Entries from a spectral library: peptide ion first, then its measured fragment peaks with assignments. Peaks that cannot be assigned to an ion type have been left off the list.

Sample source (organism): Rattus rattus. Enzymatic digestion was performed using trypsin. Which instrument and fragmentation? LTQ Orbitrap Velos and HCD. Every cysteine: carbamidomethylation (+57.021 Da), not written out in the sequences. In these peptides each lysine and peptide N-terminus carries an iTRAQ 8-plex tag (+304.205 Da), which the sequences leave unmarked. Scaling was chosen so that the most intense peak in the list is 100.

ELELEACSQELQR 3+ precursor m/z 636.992
102.055 (18.6) immonium E, 175.119 (39.1) y1, 303.177 (14.7) y2, 305.208 (8.4) cleaved tag, 411.868 (8.3) y10^3+
416.261 (16.1) y3, 434.252 (29.2) b1, 545.305 (18.4) y4, 547.336 (21.8) b2, 673.362 (15.0) y5
676.378 (100.0) b3, 760.396 (40.1) y6, 789.464 (34.4) b4, 918.507 (39.5) b5, 920.423 (39.3) y7
989.535 (18.1) b6, 991.462 (36.2) y8, 1120.509 (12.9) y9
Confidence: high, 99%

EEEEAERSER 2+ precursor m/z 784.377
102.055 (77.5) immonium E, 112.087 (41.9) immonium R-17, 157.107 (12.9) y1-18, 158.092 (36.5) y1-17, 175.119 (100.0) y1
286.152 (9.0) y2-18, 304.160 (11.2) y2, 312.118 (18.7) internal EEA-18, 330.128 (12.6) internal EEA, 370.124 (30.1) internal EEE-18
373.181 (14.7) y3-18, 374.165 (16.9) y3-17, 388.135 (11.7) internal EEE, 391.193 (34.8) y3, 406.257 (9.8) a1
434.251 (45.7) b1, 530.265 (9.7) y4-17, 563.296 (20.8) b2, 692.341 (17.8) b3, 821.376 (11.2) b4
Confidence: high, 99%